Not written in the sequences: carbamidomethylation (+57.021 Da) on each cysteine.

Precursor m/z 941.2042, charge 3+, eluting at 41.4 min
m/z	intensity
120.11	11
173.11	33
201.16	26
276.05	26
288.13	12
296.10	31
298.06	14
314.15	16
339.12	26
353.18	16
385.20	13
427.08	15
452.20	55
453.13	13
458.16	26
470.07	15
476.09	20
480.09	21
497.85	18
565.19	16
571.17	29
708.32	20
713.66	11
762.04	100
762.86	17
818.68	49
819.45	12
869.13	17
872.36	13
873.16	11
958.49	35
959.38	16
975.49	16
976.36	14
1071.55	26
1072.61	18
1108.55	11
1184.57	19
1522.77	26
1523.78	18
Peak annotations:
288.13,y2
458.16,y4
708.32,y6
958.49,y8
1071.55,y9
1184.57,y10
713.66,y12^2
1522.77,y13
762.04,y13^2
818.68,y14^2
975.49,y17^2
476.09,b4
298.06,b3-18
173.11,a2
571.17,b5-18 or y5
1108.55,y20-17^2 or y20-18^2
959.38,y8 iso1
1072.61,y9 iso1
1523.78,y13 iso1
Likeliest peptide: TVDCLQGVLTVIPLQLLSYHIAVLR (near certain)
PTMs: only the fixed ones; Elemental formula: C129H217N33O35S; Mass error: -1.0 ppm; Backbone bonds with an ion: 11 of 24; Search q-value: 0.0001; From protein: glutamine--fructose-6-phosphate transaminase (isomerizing) (Gfat2, Q9VAW3); Protein's organism: Drosophila melanogaster; Precursor neutral mass: 2820.591 Da

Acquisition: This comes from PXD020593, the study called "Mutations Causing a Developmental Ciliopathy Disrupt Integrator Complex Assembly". Organisms in this study: Drosophila melanogaster and Homo sapiens. Sample conditions: strain: S2. Proteolytic enzyme: trypsin. Acquisition instrument: Orbitrap Fusion. The fragment scans are low resolution (about ±0.5 m/z).